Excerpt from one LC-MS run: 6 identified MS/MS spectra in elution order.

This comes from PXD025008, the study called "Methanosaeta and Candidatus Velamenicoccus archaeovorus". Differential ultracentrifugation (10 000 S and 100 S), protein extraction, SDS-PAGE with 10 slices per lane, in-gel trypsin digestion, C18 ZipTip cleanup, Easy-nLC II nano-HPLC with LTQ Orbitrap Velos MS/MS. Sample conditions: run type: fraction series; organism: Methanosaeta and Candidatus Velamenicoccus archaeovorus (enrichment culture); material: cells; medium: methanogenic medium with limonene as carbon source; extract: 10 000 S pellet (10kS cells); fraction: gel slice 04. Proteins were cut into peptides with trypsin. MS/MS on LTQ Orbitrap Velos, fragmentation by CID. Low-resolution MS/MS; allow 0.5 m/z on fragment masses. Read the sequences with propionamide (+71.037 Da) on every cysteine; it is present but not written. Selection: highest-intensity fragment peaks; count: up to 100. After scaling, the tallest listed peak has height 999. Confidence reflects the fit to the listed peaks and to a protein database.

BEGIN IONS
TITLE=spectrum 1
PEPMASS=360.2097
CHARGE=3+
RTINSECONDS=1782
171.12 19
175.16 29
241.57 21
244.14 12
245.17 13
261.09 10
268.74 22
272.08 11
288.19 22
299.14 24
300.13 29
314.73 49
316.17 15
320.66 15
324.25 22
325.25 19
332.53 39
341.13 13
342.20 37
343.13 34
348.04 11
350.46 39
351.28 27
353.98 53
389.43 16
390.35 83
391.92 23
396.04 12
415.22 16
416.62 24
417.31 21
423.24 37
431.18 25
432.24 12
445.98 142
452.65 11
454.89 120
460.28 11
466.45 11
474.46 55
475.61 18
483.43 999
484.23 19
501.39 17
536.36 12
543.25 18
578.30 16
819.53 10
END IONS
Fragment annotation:
mz,ion
423.24,y3 +YLK
268.74,y4^2 +I
390.35,y6^2 +DK
454.89,y7^2 +E
483.43,y8^2 +G
300.13,b3 +LGE
445.98,y7-H2O^2
Ranking:
1. LGEDKIYLK (confidence 0.99)
Modifications: none; Matched intensity: 62%; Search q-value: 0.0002; Observed mass: 1077.607 Da

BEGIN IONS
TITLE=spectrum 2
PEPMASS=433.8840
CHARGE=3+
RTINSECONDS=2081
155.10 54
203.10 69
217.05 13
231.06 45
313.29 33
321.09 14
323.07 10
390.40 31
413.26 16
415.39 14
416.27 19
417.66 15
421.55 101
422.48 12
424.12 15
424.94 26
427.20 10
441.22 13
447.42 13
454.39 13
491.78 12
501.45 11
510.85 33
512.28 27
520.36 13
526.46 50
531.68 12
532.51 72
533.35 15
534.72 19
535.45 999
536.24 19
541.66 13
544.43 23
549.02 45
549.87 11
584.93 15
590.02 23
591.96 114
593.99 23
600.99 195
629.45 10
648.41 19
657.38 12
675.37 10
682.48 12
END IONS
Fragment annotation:
mz,ion
512.28,y4
313.29,y5^2 +I
535.45,y9^2
600.99,y10^2 +M
231.06,b2 +VM
591.96,y10-H2O^2
421.55,b8-H2O^2
203.10,a2
Ranking:
1. VMSELDIAEHR (confidence 0.99)
Modifications: none; Matched intensity: 67%; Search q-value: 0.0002; Observed mass: 1298.630 Da

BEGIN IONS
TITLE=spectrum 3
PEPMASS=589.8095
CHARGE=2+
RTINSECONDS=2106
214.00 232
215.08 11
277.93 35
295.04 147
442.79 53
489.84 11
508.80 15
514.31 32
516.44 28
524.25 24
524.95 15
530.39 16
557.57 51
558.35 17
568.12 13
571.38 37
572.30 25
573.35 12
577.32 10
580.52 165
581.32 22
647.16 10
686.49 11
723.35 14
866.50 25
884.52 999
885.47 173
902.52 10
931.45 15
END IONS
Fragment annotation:
mz,ion
557.57,y5
884.52,y8 +PTE
442.79,y8^2
516.44,y9^2 +M[Oxidation]
295.04,b2 +FM[Oxidation]
931.45,b8
866.50,y8-H2O
580.52,p-H2O^2
885.47,y8 13C
Ranking:
1. FM[Oxidation]PTEPLVTK (confidence 0.99)
Modifications: oxidation on M2; Matched intensity: 74%; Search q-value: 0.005; Observed mass: 1177.604 Da

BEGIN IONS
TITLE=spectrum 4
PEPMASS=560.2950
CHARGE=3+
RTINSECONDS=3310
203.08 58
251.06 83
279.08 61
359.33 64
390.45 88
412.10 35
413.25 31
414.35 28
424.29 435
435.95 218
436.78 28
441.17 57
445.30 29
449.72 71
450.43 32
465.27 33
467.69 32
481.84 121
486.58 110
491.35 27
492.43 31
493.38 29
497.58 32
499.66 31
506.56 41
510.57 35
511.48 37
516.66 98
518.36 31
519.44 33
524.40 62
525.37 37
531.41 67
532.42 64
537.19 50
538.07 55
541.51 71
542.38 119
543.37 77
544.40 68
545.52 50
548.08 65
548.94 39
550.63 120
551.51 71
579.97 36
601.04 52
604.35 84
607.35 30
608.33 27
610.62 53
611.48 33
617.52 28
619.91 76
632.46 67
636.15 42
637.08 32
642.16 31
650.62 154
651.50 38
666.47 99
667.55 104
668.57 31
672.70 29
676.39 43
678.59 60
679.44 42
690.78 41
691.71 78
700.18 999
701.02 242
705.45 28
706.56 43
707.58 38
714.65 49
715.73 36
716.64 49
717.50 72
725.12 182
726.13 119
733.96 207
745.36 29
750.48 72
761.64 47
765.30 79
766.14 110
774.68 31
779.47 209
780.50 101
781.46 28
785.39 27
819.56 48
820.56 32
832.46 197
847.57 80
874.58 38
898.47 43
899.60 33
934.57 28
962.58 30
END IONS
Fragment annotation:
mz,ion
750.48,y7
847.57,y8 +P
424.29,y8^2
481.84,y9^2 +D
604.35,b5
832.46,b7 +ID
667.55,y12-H2O^2
Ranking:
1. IDVIYIDPPYNTGAK (confidence 0.98)
Modifications: none; Matched intensity: 14%; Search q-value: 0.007; Observed mass: 1677.863 Da

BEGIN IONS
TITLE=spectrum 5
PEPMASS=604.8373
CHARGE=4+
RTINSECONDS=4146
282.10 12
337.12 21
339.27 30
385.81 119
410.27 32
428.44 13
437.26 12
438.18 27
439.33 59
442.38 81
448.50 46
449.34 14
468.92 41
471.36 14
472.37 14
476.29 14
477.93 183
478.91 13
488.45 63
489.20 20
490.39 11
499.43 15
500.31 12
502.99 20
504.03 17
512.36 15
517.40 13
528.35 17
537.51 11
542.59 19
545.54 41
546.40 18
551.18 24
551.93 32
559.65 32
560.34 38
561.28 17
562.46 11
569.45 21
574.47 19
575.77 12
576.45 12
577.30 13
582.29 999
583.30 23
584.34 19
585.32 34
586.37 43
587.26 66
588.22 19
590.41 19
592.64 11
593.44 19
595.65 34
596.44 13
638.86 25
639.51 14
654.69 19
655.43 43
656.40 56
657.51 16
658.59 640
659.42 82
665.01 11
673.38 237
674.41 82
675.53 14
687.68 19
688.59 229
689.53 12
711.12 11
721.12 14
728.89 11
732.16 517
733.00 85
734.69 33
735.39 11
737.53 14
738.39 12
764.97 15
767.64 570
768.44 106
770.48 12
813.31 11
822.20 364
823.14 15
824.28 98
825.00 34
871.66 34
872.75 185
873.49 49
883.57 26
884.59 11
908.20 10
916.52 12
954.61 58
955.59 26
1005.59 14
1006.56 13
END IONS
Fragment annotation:
mz,ion
658.59,y12^2
732.16,y13^2 +F
767.64,y14^2 +A
824.28,y15^2 +I
872.75,y16^2 +P
582.29,y16^3
673.38,b6
385.81,b7^2 +P
883.57,b8 +I
442.38,b8^2
954.61,b9 +A
477.93,b9^2
339.27,b3-NH3
585.32,b5-NH3
656.40,b6-NH3
657.51,b6-NH3 13C
674.41,b6 13C
884.59,b8 13C
955.59,b9 13C
Ranking:
1. QQVVFAPIAFPEPVFSSSIKPK (confidence 0.99)
Modifications: none; Matched intensity: 62%; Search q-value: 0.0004; Observed mass: 2415.320 Da

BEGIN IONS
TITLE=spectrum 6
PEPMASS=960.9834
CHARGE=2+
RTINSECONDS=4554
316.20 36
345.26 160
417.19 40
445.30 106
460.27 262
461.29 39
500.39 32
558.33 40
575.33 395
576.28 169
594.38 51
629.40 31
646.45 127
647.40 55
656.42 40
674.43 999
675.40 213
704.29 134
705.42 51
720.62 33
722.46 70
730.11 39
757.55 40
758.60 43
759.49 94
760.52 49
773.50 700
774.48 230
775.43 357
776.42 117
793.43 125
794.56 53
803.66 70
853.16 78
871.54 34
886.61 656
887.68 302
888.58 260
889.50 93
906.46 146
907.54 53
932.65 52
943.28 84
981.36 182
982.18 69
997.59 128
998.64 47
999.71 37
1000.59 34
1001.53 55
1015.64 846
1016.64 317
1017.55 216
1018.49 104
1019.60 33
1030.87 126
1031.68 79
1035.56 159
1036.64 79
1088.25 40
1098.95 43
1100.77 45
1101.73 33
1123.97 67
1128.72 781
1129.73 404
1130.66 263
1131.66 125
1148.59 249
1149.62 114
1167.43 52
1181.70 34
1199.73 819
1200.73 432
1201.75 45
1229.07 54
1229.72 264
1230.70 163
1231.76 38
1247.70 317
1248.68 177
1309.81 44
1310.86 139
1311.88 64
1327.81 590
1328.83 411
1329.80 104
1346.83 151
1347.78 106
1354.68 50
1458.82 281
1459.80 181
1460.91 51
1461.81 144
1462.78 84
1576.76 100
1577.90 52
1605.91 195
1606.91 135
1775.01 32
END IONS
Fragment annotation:
mz,ion
345.26,y3 +PTK
460.27,y4 +D
575.33,y5 +D
674.43,y6 +V
773.50,y7 +V
886.61,y8 +L
1015.64,y9 +E
1128.72,y10 +L
1199.73,y11 +A
1327.81,y12 +Q
1458.82,y13 +M
730.11,y13^2
1605.91,y14 +F
803.66,y14^2
853.16,y15^2 +V
316.20,b3 +ESV
594.38,b5 +FM
722.46,b6 +Q
793.43,b7 +A
906.46,b8 +L
1035.56,b9 +E
1148.59,b10 +L
1247.70,b11 +V
1346.83,b12 +V
1461.81,b13 +D
1576.76,b14 +D
558.33,y5-NH3
656.42,y6-H2O
997.59,y9-H2O
1181.70,y11-H2O
1309.81,y12-H2O
1310.86,y12-NH3
445.30,b4-H2O
704.29,b6-H2O
775.43,b7-H2O
1229.72,b11-H2O
461.29,y4 13C
675.40,y6 13C
774.48,y7 13C
794.56,b7 13C
887.68,y8 13C
907.54,b8 13C
1016.64,y9 13C
1036.64,b9 13C
1129.73,y10 13C
1149.62,b10 13C
1200.73,y11 13C
1248.68,b11 13C
1311.88,y12-NH3 13C
1328.83,y12 13C
1347.78,b12 13C
1459.80,y13 13C
1462.78,b13 13C
1577.90,b14 13C
1606.91,y14 13C
Ranking:
1. ESVFMQALELVVDDPTK (confidence 0.99)
Modifications: none; Matched intensity: 79%; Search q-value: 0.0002; Observed mass: 1919.952 Da